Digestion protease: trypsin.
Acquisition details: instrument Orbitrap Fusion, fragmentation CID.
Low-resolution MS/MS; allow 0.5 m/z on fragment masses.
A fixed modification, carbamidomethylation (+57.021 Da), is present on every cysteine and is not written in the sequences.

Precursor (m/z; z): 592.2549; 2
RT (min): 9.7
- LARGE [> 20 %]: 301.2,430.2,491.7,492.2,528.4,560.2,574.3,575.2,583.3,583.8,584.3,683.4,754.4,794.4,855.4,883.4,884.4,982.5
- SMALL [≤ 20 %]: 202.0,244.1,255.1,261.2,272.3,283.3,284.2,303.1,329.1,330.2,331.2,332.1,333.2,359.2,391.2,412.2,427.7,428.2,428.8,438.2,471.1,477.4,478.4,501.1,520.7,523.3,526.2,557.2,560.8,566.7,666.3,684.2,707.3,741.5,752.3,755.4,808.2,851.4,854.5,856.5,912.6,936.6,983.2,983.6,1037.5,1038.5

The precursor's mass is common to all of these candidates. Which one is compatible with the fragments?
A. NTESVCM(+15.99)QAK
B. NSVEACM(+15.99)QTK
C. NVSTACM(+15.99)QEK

B fits best. Matching the b and y ions to the spectrum gives 2 for A, 13 for B and 4 for C.

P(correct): 99%
Peaks accounted for: 202.0 b2+; 283.3 b3-H2O+; 284.2 b3-NH3+; 301.2 b3+; 359.2 y3-NH3+; 412.2 b4-H2O+; 430.2 b4+; 501.1 b5+; 523.3 y4+; 526.2 y9-H2O++; 583.3 prec-H2O++; 666.3 y5-NH3+; 683.4 y5+; 754.4 y6+; 755.4 y6+ 13C; 808.2 b7+; 883.4 y7+; 884.4 y7+ 13C; 936.6 b8+; 982.5 y8+; 1037.5 b9+; 1038.5 b9+ 13C